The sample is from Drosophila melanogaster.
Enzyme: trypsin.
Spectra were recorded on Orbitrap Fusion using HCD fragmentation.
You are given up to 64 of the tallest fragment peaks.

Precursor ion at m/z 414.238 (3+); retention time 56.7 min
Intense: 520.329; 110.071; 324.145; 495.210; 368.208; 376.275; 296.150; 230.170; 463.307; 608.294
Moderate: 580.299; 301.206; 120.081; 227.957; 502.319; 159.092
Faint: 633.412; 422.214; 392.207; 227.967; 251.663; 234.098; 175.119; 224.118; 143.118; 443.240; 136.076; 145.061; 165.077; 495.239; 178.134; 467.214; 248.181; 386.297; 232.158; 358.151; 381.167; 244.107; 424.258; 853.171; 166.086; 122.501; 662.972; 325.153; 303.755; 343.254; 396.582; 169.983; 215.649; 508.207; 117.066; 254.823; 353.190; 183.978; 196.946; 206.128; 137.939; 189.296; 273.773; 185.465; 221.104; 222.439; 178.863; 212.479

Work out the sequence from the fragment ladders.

Neutral mass 1239.692 Da (precursor m/z 414.238, 3+).

y series read C-terminus first; origin at water plus a proton (19.018):
y1 376.275: +357.257 = K(+229.16)
y2 463.307: +87.032 = S
y3 520.329: +57.022 = G
y4 633.412: +113.083 = L/I
From: last y ion; to: whole peptide (MH+); difference: 607.29 = a gap that this step does not resolve

b ladder as read from the N-terminus, with a proton (1.007) as the base:
b2 324.145: +323.138 = possibly H + W (order not shown)
b3 381.167: +57.022 = G
b ion 495.210: +114.043 = a gap consistent with N, or G + G
b ion 608.294: +113.084 = L/I

From these steps alone: [gap 323.138]G[gap 114.043]LLGSK(+229.16). L stands for leucine or isoleucine, which have the same mass.

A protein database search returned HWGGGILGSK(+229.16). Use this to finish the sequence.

323.138 Da is HW, whose residues add up to 323.138.
114.043 Da is GG, whose residues add up to 114.043.
Calculated mass 1239.693 Da; observed 1239.692 Da.

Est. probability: 0.99
Assignments: 520.329: y3, 110.071: H immonium, 324.145: b2, 495.210: b5, 376.275: y1, 296.150: a2, 230.170: whole tag, 463.307: y2, 608.294: b6, 580.299: a6, 502.319: y3-18, 159.092: W immonium, 633.412: y4, 251.663: y3-18(2+), 145.061: internal-GS, 467.214: a5, 232.158: y2(2+), 358.151: internal-WGGG, 381.167: b3, 244.107: internal-WG, 117.066: internal-GS-28